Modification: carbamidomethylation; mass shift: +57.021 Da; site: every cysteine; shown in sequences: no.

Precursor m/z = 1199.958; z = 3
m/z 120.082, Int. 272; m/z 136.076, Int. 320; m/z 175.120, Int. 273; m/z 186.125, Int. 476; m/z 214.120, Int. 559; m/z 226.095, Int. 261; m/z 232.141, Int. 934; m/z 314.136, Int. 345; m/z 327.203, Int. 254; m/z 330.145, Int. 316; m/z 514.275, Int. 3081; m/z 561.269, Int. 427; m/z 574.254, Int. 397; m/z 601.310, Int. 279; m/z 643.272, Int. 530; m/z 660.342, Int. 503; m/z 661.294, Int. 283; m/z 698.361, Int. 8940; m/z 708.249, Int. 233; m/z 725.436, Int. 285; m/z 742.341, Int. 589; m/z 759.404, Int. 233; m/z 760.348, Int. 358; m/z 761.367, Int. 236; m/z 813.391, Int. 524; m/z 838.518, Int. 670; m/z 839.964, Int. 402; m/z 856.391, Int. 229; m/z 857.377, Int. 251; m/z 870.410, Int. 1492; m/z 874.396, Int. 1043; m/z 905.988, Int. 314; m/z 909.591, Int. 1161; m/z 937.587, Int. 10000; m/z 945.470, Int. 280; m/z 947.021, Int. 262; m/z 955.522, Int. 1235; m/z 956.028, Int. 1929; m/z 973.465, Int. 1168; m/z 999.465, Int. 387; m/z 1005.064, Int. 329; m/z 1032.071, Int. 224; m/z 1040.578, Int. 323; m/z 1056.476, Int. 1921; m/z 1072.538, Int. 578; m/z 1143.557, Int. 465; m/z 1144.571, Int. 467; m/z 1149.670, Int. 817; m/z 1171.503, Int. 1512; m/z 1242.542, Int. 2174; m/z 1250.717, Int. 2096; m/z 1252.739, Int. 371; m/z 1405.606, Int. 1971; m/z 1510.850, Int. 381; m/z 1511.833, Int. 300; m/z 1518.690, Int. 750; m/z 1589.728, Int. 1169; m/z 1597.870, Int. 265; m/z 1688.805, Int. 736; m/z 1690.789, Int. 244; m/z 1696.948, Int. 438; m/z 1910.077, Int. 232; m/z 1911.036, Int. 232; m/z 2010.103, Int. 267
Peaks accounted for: 937.587 (b8) | 698.361 (y7) | 514.275 (y5) | 1242.542 (y13) | 1250.717 (b11) | 1405.606 (y14) | 956.028 (b17²⁺+i) | 1056.476 (y11) | 1171.503 (y12) | 870.410 (y9) | 955.522 (b17²⁺) | 1589.728 (y16) | 909.591 (a8) | 232.141 (y2) | 1149.670 (b10) | 1518.690 (y15) | 1688.805 (y17) | 838.518 (b7) | 214.120 (b2) | 813.391 (y8) | 660.342 (int(PYSVNV)) | 186.125 (a2) | 1696.948 (b15) | 561.269 (int(PYSVN)) | 839.964 (b15-H2O²⁺) | 574.254 (int(PDTPY)) | 999.465 (y10) | 1510.850 (b13) | 314.136 (int(PDT)) | 1005.064 (b18²⁺) | 1040.578 (b19²⁺) | 136.076 (Imm-Y) | 905.988 (b16²⁺) | 725.436 (b6) | 601.310 (y6) | 175.120 (y1) | 1597.870 (b14) | 947.021 (b17-NH3²⁺) | 327.203 (b3) | 1032.071 (b19-NH3²⁺)
Peptide matches:
1) NVLLERLVPDTPYSVNVVALYADGEGDPSPGQGR [0.90]
PTMs: none
Formula: C158H249N43O53
Calculated monoisotopic mass: 3596.8111 Da
Matched intensity: 84%
Protein: Collagen alpha-1(XII) chain isoform X1 (COL12A1, A0ABM5GDJ7)
Position in protein: 1992-2025
Precursor neutral mass: 3596.852 Da
Residues whose order the peaks leave open: N1-V2, L4-R6, P9-D10, P12-Y13, P30-Q32

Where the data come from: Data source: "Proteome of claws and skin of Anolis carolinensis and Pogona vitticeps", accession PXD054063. Organisms in this study: Anolis carolinensis and Pogona vitticeps. Conditions of this sample: material: back skin. The peptides come from proteins digested with trypsin. The spectra come from Orbitrap Exploris 480, and fragmentation was by HCD.